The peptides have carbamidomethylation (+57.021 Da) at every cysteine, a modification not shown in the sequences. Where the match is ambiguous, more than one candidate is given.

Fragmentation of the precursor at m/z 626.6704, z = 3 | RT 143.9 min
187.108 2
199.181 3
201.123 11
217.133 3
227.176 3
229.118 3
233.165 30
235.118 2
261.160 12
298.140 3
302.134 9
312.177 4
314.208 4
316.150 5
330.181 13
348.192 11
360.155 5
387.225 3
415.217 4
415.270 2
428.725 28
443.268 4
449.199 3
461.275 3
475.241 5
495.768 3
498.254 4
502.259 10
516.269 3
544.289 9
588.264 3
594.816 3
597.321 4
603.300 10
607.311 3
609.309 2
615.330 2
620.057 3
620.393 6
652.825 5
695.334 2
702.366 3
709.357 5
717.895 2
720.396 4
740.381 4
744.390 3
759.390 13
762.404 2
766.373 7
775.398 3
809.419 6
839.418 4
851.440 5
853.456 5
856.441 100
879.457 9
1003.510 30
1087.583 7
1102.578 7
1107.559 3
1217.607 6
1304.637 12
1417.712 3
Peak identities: 199.18 internal LL-CO; 201.12 internal SL; 227.18 internal LL; 233.17 a2; 261.16 b2; 298.14 internal LSD-H2O; 302.13 internal SDV; 312.18 y2; 314.21 internal SLL; 316.15 internal LSD; 330.18 b3-H2O; 348.19 b3; 415.22 internal LSDV; 428.73 y7^2+; 443.27 b4-H2O; 461.28 b4; 475.24 y3; 502.26 y8^2+; 603.30 y4; 609.31 y10^2+; 652.83 y11^2+; 702.37 y5; 709.36 y12^2+; 759.39 y6; 809.42 y14^2+; 839.42 y7-NH3; 856.44 y7; 1003.51 y8; 1102.58 y9; 1217.61 y10; 1304.64 y11; 1417.71 y12
Potential peptides:
* LFSLLSDVFPGVQYHR (prob. 0.99)
Molecular formula: C89H132N22O23
Monoisotopic mass: 1876.9836 Da
Precursor error: +3.1 ppm
Intensity explained: 75%
Bonds covered: 13 of 15
Protein: Cytoplasmic dynein 1 heavy chain 1 (DYNC1H1, Q14204)
Residues: 2157-2172
Precursor neutral mass: 1876.989 Da
Residues the ladder does not order: L1-F2, H15-R16

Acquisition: Sample species: Homo sapiens. The peptide ions were fragmented by HCD.